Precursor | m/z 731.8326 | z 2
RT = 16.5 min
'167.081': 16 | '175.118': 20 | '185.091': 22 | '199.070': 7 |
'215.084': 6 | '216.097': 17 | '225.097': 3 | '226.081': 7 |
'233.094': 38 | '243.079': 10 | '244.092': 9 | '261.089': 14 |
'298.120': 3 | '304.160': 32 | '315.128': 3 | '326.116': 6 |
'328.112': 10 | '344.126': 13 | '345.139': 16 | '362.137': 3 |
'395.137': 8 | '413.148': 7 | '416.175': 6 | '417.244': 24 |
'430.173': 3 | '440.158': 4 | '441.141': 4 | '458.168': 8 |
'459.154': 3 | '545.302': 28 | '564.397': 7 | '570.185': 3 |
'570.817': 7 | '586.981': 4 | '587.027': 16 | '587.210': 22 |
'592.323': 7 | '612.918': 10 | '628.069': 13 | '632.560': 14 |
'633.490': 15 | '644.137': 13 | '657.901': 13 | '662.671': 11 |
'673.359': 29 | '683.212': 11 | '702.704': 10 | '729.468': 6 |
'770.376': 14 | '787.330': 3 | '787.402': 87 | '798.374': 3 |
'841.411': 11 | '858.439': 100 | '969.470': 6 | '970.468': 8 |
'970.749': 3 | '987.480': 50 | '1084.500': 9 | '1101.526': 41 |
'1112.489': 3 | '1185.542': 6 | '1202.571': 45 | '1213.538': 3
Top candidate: EMTNEANQQLER (confidence 0.99)
Calculated mass: 1461.6518 Da | Precursor error: -0.8 ppm | Explained intensity: 71% | Cleavages seen: 10 of 11 | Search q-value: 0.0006 | Precursor neutral mass: 1461.651 Da | Residues whose order the peaks leave open: E1-M2
Peak annotations: y1 at 175.118, internal TN at 216.097, internal NE-H2O at 226.081, a2 at 233.094, b2-H2O at 243.079, internal NE at 244.092, b2 at 261.089, y2 at 304.160, internal NEA at 315.128, b3-H2O at 344.126, internal TNE at 345.139, b3 at 362.137, internal TNEA at 416.175, y3 at 417.244, b4-H2O at 458.168, b4-NH3 at 459.154, y4 at 545.302, b5-H2O at 587.210, y5 at 673.359, y6-NH3 at 770.376, y6 at 787.402, y7-NH3 at 841.411, y7 at 858.439, y8-H2O at 969.470, y8-H2O 13C at 970.468, y8 at 987.480, y9-NH3 at 1084.500, y9 at 1101.526, y10-NH3 at 1185.542, y10 at 1202.571

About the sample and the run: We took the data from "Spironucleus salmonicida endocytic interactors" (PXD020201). Origin (species): Spironucleus salmonicida. Experimental condition: extract: native anti-HA co-immunoprecipitation eluate. Protein cleavage by trypsin. The instrument was Orbitrap Fusion Lumos.